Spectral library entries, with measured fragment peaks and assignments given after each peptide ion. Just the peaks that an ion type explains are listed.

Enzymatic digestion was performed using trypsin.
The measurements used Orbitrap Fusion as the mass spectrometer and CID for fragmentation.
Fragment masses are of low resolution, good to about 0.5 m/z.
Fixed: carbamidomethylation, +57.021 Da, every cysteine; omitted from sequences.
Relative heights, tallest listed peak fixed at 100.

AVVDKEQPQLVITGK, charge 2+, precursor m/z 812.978
305.2: 6.7 <y(3)>
418.1: 20.6 <y(4)>
517.1: 15.6 <y(5)>
678.3: 6.6 <y(12)++>
753.4: 23.0 <b(7)-NH3>
770.4: 40.5 <b(7)>
771.3: 24.7 <b(7) 13C>
777.6: 59.6 <y(14)++>
804.1: 26.0 <precursor-H2O++>
855.5: 100.0 <y(8)>
856.4: 17.1 <y(8) 13C>
983.6: 10.0 <y(9)>
1112.6: 49.2 <y(10)>
1207.6: 17.3 <b(11)>
1208.7: 9.8 <b(11) 13C>
1240.6: 16.9 <y(11)>
1320.7: 13.2 <b(12)>
1355.8: 9.6 <y(12)>
Match confidence: firm

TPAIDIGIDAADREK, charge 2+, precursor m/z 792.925
355.2: 15.1 <a(4)>
383.3: 14.1 <b(4)>
432.3: 46.7 <y(3)>
480.3: 10.3 <b(5)-H2O>
498.3: 36.4 <b(5)>
544.4: 15.8 <y(10)++>
547.5: 8.5 <y(4)>
593.4: 17.2 <b(6)-H2O>
611.4: 27.0 <b(6)>
618.3: 13.2 <y(5)>
650.4: 12.3 <b(7)-H2O>
671.4: 8.8 <y(6)-H2O>
689.5: 100.0 <y(6)>
690.4: 17.6 <y(6) 13C>
693.9: 33.6 <y(13)++>
742.5: 24.9 <y(14)++>
781.5: 44.8 <b(8)>
784.1: 65.2 <precursor-H2O++>
804.4: 34.7 <y(7)>
805.3: 10.7 <y(7) 13C>
956.6: 14.1 <y(9)-H2O>
974.5: 83.4 <y(9)>
975.5: 29.6 <y(9) 13C>
1087.6: 62.4 <y(10)>
1088.6: 24.6 <y(10) 13C>
1153.6: 10.8 <b(12)>
1184.6: 16.3 <y(11)-H2O>
1202.6: 68.0 <y(11)>
1203.6: 24.2 <y(11) 13C>
Match confidence: firm

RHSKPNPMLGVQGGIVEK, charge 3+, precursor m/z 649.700
375.3: 16.0 <y(3)>
474.8: 33.2 <b(8)++>
509.3: 29.1 <b(4)>
531.4: 100.0 <b(9)++>
550.8: 41.0 <b(10)-H2O++>
559.9: 10.8 <b(10)++>
609.4: 49.5 <b(11)++>
664.4: 12.1 <b(12)-H2O++>
673.7: 38.3 <b(12)++>
702.1: 11.8 <b(13)++>
713.4: 18.1 <y(7)-NH3>
720.4: 31.6 <b(6)>
721.3: 19.3 <b(6) 13C>
730.3: 45.3 <y(7)>
731.1: 20.7 <y(7) 13C>
786.9: 10.6 <b(15)++>
869.6: 9.5 <y(9)-NH3>
886.5: 75.7 <y(9)>
887.4: 44.4 <y(9) 13C>
999.6: 31.0 <y(10)>
1000.6: 23.7 <y(10) 13C>
Match confidence: firm

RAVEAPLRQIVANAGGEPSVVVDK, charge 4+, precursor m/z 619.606
361.2: 4.4 <y(3)>
372.3: 56.0 <y(7)++>
456.2: 2.9 <b(4)>
460.3: 7.3 <y(4)>
493.9: 9.8 <y(10)++>
497.6: 78.7 <b(14)+++>
516.6: 48.1 <b(15)+++>
535.6: 27.6 <b(16)+++>
567.9: 18.2 <b(10)++>
578.5: 28.0 <b(17)+++>
646.4: 4.3 <y(6)>
653.2: 36.2 <b(12)++>
709.9: 28.1 <b(13)++>
743.5: 100.0 <y(7)>
744.5: 43.0 <y(7) 13C>
774.0: 22.5 <b(15)++ or y(23)+++>
802.7: 26.4 <b(16)++>
867.2: 61.9 <b(17)++>
872.5: 5.4 <y(8)>
929.5: 10.6 <y(9)>
930.5: 6.5 <y(9) 13C>
986.5: 15.2 <y(10)>
987.5: 10.8 <y(10) 13C>
Match confidence: firm

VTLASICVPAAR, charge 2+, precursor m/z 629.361
296.3: 18.5 <b(3)-H2O>
314.2: 6.1 <b(3)>
357.2: 5.3 <a(4)>
385.2: 16.4 <b(4)>
386.3: 3.9 <b(4) 13C>
414.3: 98.4 <y(4)>
415.2: 22.4 <y(4) 13C>
454.3: 10.0 <b(5)-H2O>
496.4: 9.3 <y(5)-NH3>
513.3: 35.8 <y(5)>
514.3: 7.5 <y(5) 13C>
529.5: 42.6 <y(10)++>
567.4: 30.9 <b(6)-H2O>
568.4: 10.6 <b(6)-H2O 13C>
585.4: 26.5 <b(6)>
586.3: 6.3 <b(6) 13C>
620.5: 45.7 <precursor-H2O++>
673.3: 100.0 <y(6)>
674.4: 35.5 <y(6) 13C>
727.4: 11.1 <b(7)-H2O>
745.3: 5.1 <b(7)>
786.4: 34.7 <y(7)>
787.4: 18.3 <y(7) 13C>
826.5: 32.9 <b(8)-H2O>
827.5: 9.3 <b(8)-H2O 13C>
844.4: 26.3 <b(8)>
845.5: 6.7 <b(8) 13C>
873.5: 65.8 <y(8)>
874.5: 20.5 <y(8) 13C>
944.5: 23.7 <y(9)>
945.5: 6.7 <y(9) 13C>
1057.6: 7.6 <y(10)>
Match confidence: firm